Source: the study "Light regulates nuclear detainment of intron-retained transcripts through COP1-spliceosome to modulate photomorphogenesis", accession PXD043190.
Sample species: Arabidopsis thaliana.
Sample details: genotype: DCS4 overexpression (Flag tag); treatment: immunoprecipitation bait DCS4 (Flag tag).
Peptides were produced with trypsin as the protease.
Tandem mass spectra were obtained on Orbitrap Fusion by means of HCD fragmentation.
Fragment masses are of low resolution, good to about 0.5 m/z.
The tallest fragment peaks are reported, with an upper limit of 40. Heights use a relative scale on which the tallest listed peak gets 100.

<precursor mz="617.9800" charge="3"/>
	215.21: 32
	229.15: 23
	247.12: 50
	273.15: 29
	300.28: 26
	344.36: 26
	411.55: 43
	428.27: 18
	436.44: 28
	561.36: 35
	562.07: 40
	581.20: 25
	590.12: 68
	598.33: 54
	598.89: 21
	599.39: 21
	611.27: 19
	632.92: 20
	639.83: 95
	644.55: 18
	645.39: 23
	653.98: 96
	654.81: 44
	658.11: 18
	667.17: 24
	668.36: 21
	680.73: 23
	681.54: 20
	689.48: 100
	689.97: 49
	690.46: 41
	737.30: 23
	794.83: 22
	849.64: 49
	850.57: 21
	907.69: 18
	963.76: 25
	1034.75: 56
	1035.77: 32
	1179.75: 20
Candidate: IM(ox)IHQPLGGASGQAIDVE
Estimated confidence: confident
Mods: oxidation on M2
Monoisotopic mass: 1850.9196 Da
Precursor mass error: -0.8 ppm
Cleavages seen: 8 of 17
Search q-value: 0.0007
Measured neutral mass: 1850.918 Da
Assigned peaks: y_2 at 247.12, b_7 at 849.64, b_9 at 963.76, b_10 at 1034.75, b_11++ at 561.36, b_12++ at 590.12, b_13++ at 653.98, b_14++ at 689.48, y_3-H2O at 344.36, b_12-H2O++ at 581.20, b_14-H2O++ at 680.73, b_15-H2O++ at 737.30, b_16-H2O++ at 794.83, b_7 isotope at 850.57, b_10 isotope at 1035.77